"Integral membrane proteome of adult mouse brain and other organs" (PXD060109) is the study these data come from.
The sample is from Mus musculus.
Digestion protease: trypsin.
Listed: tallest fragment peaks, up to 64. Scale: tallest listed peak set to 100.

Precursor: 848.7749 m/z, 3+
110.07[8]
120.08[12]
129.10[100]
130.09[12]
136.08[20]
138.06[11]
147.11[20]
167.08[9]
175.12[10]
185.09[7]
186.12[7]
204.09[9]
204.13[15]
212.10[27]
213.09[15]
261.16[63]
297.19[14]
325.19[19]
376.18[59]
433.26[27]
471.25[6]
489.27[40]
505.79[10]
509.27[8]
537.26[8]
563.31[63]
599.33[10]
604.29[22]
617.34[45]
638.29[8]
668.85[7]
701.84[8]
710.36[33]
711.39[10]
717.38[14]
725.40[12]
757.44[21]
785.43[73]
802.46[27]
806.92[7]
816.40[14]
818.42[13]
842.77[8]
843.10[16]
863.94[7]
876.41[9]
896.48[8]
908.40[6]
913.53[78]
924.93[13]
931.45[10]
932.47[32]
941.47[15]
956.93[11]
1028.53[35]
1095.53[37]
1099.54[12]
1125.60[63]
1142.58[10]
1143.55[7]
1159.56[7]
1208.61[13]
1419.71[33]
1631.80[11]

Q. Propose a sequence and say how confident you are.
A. RYLPSPAKPDPNLYNTLDLN(deam)GGK (confidence 99%)

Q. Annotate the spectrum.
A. y1 at 147.11, y2 at 204.13, y3 at 261.16, y4 at 376.18, y5 at 489.27, y6 at 604.29, y7 at 717.38, y8 at 818.42, y9 at 932.47, y10 at 1095.53, y11 at 1208.61, y13 at 1419.71, y13^2 at 710.36, y15 at 1631.80, y15^2 at 816.40, b3 at 433.26, b5 at 617.34, b7 at 785.43, b8 at 913.53, b9^2 at 505.79, b10 at 1125.60, b10^2 at 563.31, b12^2 at 668.85, b13^2 at 725.40, b14^2 at 806.92, b15^2 at 863.94, b18^2 at 1028.53, b20^2 at 1142.58, y1-H2O at 129.10, y1-NH3 at 130.09, y2-H2O at 186.12, y13-NH3^2 at 701.84, b5-H2O at 599.33, a7 at 757.44, p-H2O^3 at 842.77, p-NH3^3 at 843.10, int. PS-H2O at 167.08, int. PS at 185.09, int. PN at 212.10, int. PD at 213.09, int. PAK at 297.19, int. PNL at 325.19, int. PAKPD at 509.27, int. PDPNL at 537.26, Y immonium at 136.08

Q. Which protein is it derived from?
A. Band 3 anion transport protein (Slc4a1, P04919), residues 359 to 381.

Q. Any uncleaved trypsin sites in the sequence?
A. n = 1; after R1.

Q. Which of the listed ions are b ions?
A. b3, b5, b7, b8, b9, b10, b12, b13, b14, b15, b18 and b20.